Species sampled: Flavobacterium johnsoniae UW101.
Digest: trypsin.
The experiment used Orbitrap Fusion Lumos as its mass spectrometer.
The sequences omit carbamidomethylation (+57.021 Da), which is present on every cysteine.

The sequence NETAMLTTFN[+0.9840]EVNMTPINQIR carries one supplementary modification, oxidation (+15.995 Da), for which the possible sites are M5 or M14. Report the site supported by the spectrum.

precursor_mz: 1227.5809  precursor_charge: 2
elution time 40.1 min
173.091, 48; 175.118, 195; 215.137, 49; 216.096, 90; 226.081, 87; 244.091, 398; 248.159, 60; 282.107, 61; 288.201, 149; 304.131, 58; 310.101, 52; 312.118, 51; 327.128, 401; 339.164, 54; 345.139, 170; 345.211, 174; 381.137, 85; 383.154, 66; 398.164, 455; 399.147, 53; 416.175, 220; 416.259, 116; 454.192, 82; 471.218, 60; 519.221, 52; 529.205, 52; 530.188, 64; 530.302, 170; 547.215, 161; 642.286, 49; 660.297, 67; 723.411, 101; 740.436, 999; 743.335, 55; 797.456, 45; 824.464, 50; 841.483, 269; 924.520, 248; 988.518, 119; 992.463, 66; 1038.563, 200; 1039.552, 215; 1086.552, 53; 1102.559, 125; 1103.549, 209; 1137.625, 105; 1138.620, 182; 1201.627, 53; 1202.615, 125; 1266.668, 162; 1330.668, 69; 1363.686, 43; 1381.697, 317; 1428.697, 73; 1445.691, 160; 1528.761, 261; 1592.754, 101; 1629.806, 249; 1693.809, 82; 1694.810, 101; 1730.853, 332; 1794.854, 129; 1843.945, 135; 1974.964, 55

When tested against b5 at 547.215, y12 at 1445.691 and y15 at 1794.854, the placement at M14 holds and the placement at M5 does not. NETAMLTTFN[+0.9840]EVNM[+15.9949]TPINQIR, with M14 as the site.

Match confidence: 95%
What each peak is: 173.09: internal TA | 175.12: y1 | 215.14: internal LT | 216.10: a2 | 226.08: b2-H2O | 244.09: b2 | 288.20: y2 | 304.13: internal TAM | 327.13: b3-H2O | 345.14: b3 | 398.16: b4-H2O | 399.15: b4-NH3 | 416.18: b4 | 416.26: y3 | 519.22: a5 | 529.21: b5-H2O | 530.19: b5-NH3 | 530.30: y4 | 547.22: b5 | 642.29: b6-H2O | 660.30: b6 | 723.41: y6-NH3 | 740.44: y6 | 743.34: b7-H2O | 824.46: y7-NH3 | 841.48: y7 | 924.52: y8-CH4SO | 988.52: y8 | 1038.56: y9-CH4SO | 1102.56: y9 | 1137.63: y10-CH4SO | 1201.63: y10 | 1266.67: y11-CH4SO | 1330.67: y11 | 1381.70: y12-CH4SO | 1445.69: y12 | 1528.76: y13-CH4SO | 1592.75: y13 | 1629.81: y14-CH4SO | 1693.81: y14 | 1694.81: y14 M+1 | 1730.85: y15-CH4SO | 1794.85: y15 | 1843.95: y16-CH4SO